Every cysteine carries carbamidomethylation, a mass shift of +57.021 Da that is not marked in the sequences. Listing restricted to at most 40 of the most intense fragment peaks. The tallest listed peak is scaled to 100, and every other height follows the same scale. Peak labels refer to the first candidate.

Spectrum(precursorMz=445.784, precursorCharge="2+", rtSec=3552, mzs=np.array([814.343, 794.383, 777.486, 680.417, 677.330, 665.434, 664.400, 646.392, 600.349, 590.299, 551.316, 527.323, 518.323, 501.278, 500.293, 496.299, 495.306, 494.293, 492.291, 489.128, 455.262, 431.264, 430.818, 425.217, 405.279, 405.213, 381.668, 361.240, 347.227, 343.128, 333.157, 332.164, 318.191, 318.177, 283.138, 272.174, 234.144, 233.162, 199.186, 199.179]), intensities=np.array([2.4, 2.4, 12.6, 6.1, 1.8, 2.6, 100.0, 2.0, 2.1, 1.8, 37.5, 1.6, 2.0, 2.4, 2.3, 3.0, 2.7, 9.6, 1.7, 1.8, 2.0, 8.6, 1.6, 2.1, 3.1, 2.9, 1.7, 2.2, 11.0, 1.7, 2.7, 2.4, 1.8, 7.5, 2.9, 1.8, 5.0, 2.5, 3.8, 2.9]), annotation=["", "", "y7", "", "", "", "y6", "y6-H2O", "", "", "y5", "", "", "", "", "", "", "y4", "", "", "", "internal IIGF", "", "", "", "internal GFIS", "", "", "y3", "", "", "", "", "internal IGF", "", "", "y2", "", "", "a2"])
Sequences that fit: {"LIIGFISK": "secure, 99%"}
Formula: C44H75N9O10 | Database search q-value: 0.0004 | Protein: Signal transducer and activator of transcription 6 (STAT6, P42226) | Location: 537-544 | Stretches of unproven order: S7-K8

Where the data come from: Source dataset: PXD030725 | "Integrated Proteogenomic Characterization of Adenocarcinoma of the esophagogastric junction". The sample is from Homo sapiens. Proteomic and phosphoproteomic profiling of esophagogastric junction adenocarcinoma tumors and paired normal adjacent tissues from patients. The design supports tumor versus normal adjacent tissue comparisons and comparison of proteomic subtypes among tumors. Recorded for this sample: material: esophagogastric junction tissue. Cleaved with trypsin. The data come from autoflex.